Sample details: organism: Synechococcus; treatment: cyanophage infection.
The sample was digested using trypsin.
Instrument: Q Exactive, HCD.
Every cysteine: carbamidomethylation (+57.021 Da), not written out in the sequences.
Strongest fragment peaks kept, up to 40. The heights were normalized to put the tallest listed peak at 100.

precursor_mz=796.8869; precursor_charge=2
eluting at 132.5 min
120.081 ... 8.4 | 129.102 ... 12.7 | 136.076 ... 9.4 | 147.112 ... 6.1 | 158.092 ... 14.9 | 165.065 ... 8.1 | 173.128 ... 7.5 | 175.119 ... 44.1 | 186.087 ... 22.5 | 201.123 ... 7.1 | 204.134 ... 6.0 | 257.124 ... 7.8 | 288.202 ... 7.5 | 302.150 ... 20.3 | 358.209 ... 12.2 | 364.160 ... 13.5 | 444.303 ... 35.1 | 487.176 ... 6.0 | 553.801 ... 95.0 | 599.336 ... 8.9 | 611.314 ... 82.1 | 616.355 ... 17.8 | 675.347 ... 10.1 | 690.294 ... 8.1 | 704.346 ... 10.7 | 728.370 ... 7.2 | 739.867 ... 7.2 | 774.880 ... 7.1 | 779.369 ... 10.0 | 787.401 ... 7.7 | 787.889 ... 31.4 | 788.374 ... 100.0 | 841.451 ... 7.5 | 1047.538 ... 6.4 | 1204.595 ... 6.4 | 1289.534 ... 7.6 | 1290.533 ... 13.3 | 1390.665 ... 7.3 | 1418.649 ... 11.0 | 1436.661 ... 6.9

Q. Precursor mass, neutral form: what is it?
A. From (m/z − 1.00728) × 2 we get 1591.759 Da.

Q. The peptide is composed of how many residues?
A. 14 residues in total.

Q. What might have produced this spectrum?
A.
1. NAADDFTLEGDLRR (very strong, 99%)

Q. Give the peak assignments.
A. 788.374 [p-NH3++]; 553.801 [y9++]; 611.314 [y10++]; 175.119 [y1]; 444.303 [y3]; 186.087 [b2]; 616.355 [y5]; 158.092 [a2]; 1418.649 [b13]; 704.346 [y12++]; 120.081 [F immonium]; 257.124 [b3]; 841.451 [y7-NH3]; 1390.665 [y12-NH3]; 739.867 [y13++]; 728.370 [y6-NH3]; 1204.595 [y10-NH3]; 487.176 [b5]

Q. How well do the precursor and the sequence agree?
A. Computed m/z 796.8868, giving +0.1 ppm error.

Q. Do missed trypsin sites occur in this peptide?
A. 1 found, after R13.

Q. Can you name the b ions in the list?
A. b2, b3, b5 and b13.